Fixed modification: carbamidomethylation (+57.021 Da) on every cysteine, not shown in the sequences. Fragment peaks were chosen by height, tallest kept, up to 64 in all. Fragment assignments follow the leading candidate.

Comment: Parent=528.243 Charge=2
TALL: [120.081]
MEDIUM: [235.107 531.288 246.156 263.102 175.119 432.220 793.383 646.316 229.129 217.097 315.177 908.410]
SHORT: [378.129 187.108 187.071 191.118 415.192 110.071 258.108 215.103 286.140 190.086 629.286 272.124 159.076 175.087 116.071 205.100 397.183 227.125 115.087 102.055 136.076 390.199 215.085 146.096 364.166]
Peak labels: 175.119 = y1 +R; 246.156 = y2 +A; 432.220 = y4 +GE; 531.288 = y5 +V; 646.316 = y6 +D; 793.383 = y7 +F; 908.410 = y8 +D; 263.102 = b2 +FD; 229.129 = y2-17; 415.192 = y4-17; 629.286 = y6-17; 235.107 = a2; 159.076 = internal GE-28; 187.071 = internal GE; 187.108 = internal DV-28; 215.103 = internal DV; 258.108 = internal GEA; 272.124 = internal DVG; 286.140 = internal VGE; 378.129 = internal DFD; 102.055 = immonium E; 120.081 = immonium F
Candidate peptides:
1. FDFDVGEAR (confidence 0.99)
Modified residues: none
Formula: C47H66N12O16
Monoisotopic mass: 1054.4720 Da
Matched intensity: 87%
Backbone bonds with an ion: 7 of 8
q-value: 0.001
Species: Mytilus galloprovincialis
Neutral mass: 1054.471 Da
Order not shown by the fragments: G6-E7

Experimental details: Species of origin: Mytilus galloprovincialis. Conditions of this sample: run type: fraction series; material: hemocytes; tmt mix: 5 control and 5 Vibrio splendidus infected pools; fraction: high pH fraction 1. Proteolysis was carried out with trypsin. Run on LTQ Orbitrap Elite.